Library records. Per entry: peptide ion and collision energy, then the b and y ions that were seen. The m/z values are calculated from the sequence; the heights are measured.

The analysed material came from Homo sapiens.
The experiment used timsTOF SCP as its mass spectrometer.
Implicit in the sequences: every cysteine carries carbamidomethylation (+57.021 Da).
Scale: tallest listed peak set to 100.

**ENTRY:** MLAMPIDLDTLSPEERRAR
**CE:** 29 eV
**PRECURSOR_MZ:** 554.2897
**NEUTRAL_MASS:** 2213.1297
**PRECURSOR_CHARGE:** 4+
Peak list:
245.132 | 28 [b2],
246.156 | 25 [y2],
316.169 | 24 [b3],
447.209 | 15 [b4],
457.252 | 34 [y7^2],
500.768 | 18 [y8^2],
544.262 | 28 [b5],
557.310 | 24 [y9^2],
607.834 | 29 [y10^2],
657.346 | 17 [b6],
665.347 | 100 [y11^2],
687.401 | 16 [y5],
721.889 | 40 [y12^2],
779.403 | 49 [y13^2],
835.945 | 29 [y14^2],
884.471 | 30 [y15^2],
885.457 | 22 [b8]

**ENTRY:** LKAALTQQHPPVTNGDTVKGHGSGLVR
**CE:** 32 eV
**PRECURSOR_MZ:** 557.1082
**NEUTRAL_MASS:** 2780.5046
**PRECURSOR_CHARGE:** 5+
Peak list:
242.186 | 56 [b2],
313.223 | 32 [b3],
363.206 | 48 [y7^2],
384.261 | 21 [b4],
444.293 | 77 [y4],
455.764 | 57 [y9^2],
496.288 | 68 [b9^2],
497.345 | 47 [b5],
505.299 | 81 [y10^2],
531.325 | 100 [y5],
555.823 | 65 [y11^2],
588.346 | 43 [y6],
593.341 | 72 [b11^2],
698.868 | 72 [y14^2],
725.405 | 56 [y7],
749.392 | 44 [y15^2],
782.427 | 42 [y8],
798.926 | 39 [y16^2],
847.453 | 48 [y17^2],
895.979 | 68 [y18^2],
910.522 | 70 [y9],
1009.590 | 10 [y10],
1028.538 | 8 [y20^2]

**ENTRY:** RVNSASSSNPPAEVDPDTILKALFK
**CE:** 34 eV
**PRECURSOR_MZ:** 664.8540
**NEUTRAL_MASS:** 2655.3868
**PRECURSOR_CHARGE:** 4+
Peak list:
294.181 | 33 [y2],
308.164 | 66 [b6^2],
360.244 | 45 [y6^2],
370.220 | 88 [b3],
395.196 | 38 [b8^2],
407.265 | 11 [y3],
416.786 | 67 [y7^2],
457.252 | 48 [b4],
478.302 | 35 [y4],
500.744 | 41 [b10^2],
528.289 | 100 [b5],
573.350 | 89 [y10^2],
606.397 | 81 [y5],
615.321 | 48 [b6],
630.864 | 50 [y11^2],
702.353 | 70 [b7],
719.481 | 97 [y6],
744.919 | 50 [y13^2],
780.438 | 25 [y14^2],
789.385 | 61 [b8],
828.964 | 53 [y15^2],
832.565 | 9 [y7],
877.490 | 36 [y16^2],
903.428 | 93 [b9],
933.613 | 17 [y8],
1145.693 | 22 [y10],
1168.571 | 62 [b12]

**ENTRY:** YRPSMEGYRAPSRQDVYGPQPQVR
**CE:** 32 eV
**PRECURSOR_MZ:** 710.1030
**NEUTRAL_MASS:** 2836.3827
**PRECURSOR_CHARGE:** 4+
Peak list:
274.187 | 49 [y2],
320.172 | 49 [b2],
382.673 | 100 [b6^2],
391.219 | 27 [y7^2],
499.299 | 49 [y4],
570.766 | 82 [b9^2],
627.357 | 37 [y5],
635.297 | 42 [b5],
698.327 | 58 [b12^2],
724.410 | 19 [y6],
764.340 | 32 [b6],
781.432 | 42 [y7],
813.921 | 62 [y14^2],
821.361 | 59 [b7],
840.407 | 40 [b14^2],
849.440 | 34 [y15^2],
944.495 | 56 [y8],
1037.532 | 53 [y18^2]

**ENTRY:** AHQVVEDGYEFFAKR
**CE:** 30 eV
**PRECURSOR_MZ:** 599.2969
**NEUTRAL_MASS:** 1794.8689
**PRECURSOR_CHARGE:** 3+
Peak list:
209.103 | 32 [b2],
261.163 | 50 [y4^2],
268.153 | 41 [b5^2],
303.214 | 15 [y2],
334.698 | 58 [y5^2],
337.162 | 100 [b3],
374.251 | 26 [y3],
399.219 | 39 [y6^2],
436.230 | 62 [b4],
480.751 | 37 [y7^2],
509.261 | 45 [y8^2],
521.319 | 75 [y4],
535.299 | 84 [b5],
631.296 | 32 [y10^2],
664.341 | 32 [b6],
668.388 | 30 [y5],
680.830 | 35 [y11^2],
730.364 | 87 [y12^2],
779.368 | 16 [b7],
794.394 | 34 [y13^2],
797.430 | 55 [y6],
836.390 | 77 [b8],
960.494 | 36 [y7],
999.453 | 28 [b9],
1017.515 | 27 [y8],
1128.496 | 19 [b10],
1132.542 | 18 [y9]

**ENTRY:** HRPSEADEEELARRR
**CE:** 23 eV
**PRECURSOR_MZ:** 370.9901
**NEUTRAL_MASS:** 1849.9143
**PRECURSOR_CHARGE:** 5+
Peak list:
279.683 | 86 [y4^2],
304.151 | 75 [b5^2],
336.225 | 75 [y5^2],
339.670 | 70 [b6^2],
397.183 | 100 [b7^2],
400.746 | 95 [y6^2],
465.267 | 83 [y7^2],
478.252 | 42 [b4],
526.226 | 62 [b9^2],
607.295 | 66 [b5],
678.332 | 58 [b6],
793.359 | 25 [b7]

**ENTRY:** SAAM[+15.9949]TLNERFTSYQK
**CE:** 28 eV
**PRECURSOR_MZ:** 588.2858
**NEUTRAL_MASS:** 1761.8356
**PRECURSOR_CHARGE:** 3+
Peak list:
377.149 | 58 [b4],
438.235 | 36 [y3],
478.197 | 41 [b5],
525.267 | 44 [y4],
529.767 | 53 [y8^2],
586.788 | 54 [y9^2],
643.330 | 24 [y10^2],
693.854 | 100 [y11^2],
767.372 | 63 [y12^2],
802.891 | 64 [y13^2],
838.409 | 54 [y14^2]

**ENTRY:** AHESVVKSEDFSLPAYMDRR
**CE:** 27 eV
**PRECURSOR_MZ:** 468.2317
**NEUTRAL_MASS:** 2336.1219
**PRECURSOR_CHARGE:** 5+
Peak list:
209.103 | 56 [b2],
289.147 | 71 [y4^2],
331.220 | 64 [y2],
338.146 | 57 [b3],
370.679 | 73 [y5^2],
406.198 | 100 [y6^2],
419.725 | 56 [b8^2],
425.178 | 66 [b4],
446.247 | 20 [y3],
454.724 | 78 [y7^2],
484.246 | 73 [b9^2],
511.266 | 64 [y8^2],
524.246 | 57 [b5],
541.759 | 98 [b10^2],
554.782 | 49 [y9^2],
577.287 | 68 [y4],
623.315 | 35 [b6],
740.351 | 47 [y5],
751.410 | 37 [b7],
811.388 | 37 [y6],
908.441 | 58 [y7],
946.448 | 24 [b17^2]

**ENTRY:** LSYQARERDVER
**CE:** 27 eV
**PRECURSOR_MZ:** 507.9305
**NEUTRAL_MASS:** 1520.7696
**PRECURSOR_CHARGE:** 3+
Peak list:
337.683 | 74 [y5^2],
364.187 | 49 [b3],
403.230 | 42 [y3],
502.767 | 54 [b8^2],
515.773 | 49 [y8^2],
518.257 | 32 [y4],
560.281 | 71 [b9^2],
563.282 | 37 [b5],
579.802 | 100 [y9^2],
661.334 | 46 [y10^2],
674.336 | 62 [b11^2],
674.358 | 78 [y5],
704.850 | 45 [y11^2],
803.401 | 14 [y6]

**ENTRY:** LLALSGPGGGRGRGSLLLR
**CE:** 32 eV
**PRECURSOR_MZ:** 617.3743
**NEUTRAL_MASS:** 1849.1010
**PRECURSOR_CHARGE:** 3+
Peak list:
227.175 | 53 [b2],
288.203 | 68 [y2],
298.213 | 74 [b3],
411.297 | 25 [b4],
436.277 | 40 [y8^2],
498.329 | 6 [b5],
514.328 | 32 [y9^2],
542.839 | 75 [y10^2],
555.350 | 40 [b6],
571.349 | 51 [y11^2],
596.849 | 51 [b13^2],
599.860 | 55 [y12^2],
601.403 | 52 [y5],
625.360 | 58 [b14^2],
648.386 | 53 [y13^2],
658.425 | 21 [y6],
668.876 | 55 [b15^2],
676.897 | 38 [y14^2],
720.413 | 100 [y15^2],
725.418 | 36 [b16^2],
766.446 | 33 [b9],
776.955 | 61 [y16^2],
781.960 | 45 [b17^2],
812.474 | 43 [y17^2],
838.502 | 6 [b18^2],
869.016 | 32 [y18^2]

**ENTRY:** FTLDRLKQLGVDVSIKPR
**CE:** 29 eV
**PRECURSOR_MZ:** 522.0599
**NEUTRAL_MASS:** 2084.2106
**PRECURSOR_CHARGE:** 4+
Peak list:
257.179 | 74 [y4^2],
272.172 | 38 [y2],
400.267 | 53 [y3],
457.277 | 46 [y8^2],
485.788 | 58 [y9^2],
513.351 | 53 [y4],
600.383 | 100 [y5],
633.336 | 19 [b5],
693.891 | 36 [b12^2],
699.451 | 39 [y6],
814.478 | 21 [y7],
874.515 | 45 [b7],
913.547 | 38 [y8],
970.568 | 27 [y9]

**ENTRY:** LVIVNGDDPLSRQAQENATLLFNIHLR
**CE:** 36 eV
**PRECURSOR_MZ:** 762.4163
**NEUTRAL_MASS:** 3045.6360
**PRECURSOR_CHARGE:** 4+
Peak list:
213.160 | 13 [b2],
326.244 | 100 [b3],
425.262 | 61 [y3],
425.312 | 28 [b4],
538.346 | 49 [y4],
652.389 | 32 [y5],
704.383 | 61 [b13^2],
739.902 | 13 [b14^2],
799.457 | 68 [y6],
912.541 | 74 [y7],
1025.625 | 66 [y8]

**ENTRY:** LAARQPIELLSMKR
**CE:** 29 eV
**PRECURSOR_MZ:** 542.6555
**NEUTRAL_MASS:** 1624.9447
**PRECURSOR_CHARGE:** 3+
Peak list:
206.637 | 53 [b4^2],
261.147 | 36 [y4^2],
303.214 | 39 [y2],
319.193 | 75 [b6^2],
374.231 | 36 [y6^2],
375.735 | 54 [b7^2],
412.267 | 19 [b4],
434.254 | 59 [y3],
440.256 | 30 [b8^2],
521.286 | 100 [y4],
540.325 | 70 [b5],
553.340 | 23 [b10^2],
634.370 | 39 [y5],
637.378 | 33 [b6],
721.419 | 28 [y12^2],
747.455 | 23 [y6],
750.462 | 33 [b7],
756.938 | 36 [y13^2],
876.497 | 33 [y7],
879.505 | 43 [b8],
989.581 | 17 [y8],
992.589 | 27 [b9]